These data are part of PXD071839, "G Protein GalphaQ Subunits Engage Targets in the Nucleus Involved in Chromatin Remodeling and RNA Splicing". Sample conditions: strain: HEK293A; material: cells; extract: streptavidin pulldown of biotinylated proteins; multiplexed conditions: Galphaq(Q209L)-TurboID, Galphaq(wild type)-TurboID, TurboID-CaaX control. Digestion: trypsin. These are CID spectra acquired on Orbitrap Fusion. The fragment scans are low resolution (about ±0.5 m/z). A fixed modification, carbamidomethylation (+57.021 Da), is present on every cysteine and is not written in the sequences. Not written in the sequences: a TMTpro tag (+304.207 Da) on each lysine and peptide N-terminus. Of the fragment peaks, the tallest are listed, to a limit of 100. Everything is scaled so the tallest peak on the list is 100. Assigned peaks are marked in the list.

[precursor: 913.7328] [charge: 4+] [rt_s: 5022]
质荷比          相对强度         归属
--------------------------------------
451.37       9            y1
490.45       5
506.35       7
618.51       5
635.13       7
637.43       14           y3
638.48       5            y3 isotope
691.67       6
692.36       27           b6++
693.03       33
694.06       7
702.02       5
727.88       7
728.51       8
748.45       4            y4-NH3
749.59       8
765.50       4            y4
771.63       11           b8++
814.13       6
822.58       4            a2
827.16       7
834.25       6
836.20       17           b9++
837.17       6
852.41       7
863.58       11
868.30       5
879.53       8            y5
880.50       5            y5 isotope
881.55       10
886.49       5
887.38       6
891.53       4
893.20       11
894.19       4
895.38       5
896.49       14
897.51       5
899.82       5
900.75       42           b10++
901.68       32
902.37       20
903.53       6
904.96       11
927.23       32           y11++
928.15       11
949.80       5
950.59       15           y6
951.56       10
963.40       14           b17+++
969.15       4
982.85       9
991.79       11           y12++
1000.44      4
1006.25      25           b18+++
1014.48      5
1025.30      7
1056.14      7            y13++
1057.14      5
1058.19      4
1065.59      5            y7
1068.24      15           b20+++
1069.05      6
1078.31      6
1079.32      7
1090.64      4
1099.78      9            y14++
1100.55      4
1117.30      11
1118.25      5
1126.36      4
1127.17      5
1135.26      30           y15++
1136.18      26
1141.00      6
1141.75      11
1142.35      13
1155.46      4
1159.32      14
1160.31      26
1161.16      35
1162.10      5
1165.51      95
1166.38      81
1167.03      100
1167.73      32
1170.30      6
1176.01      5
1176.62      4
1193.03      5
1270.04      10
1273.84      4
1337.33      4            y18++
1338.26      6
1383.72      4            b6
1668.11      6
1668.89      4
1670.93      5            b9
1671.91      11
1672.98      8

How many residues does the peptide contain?
21 amino acid residues.

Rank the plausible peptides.
LKECEDASEEPEEKDANQGEK 99%

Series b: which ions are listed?
b6, b8, b9, b10, b17, b18 and b20.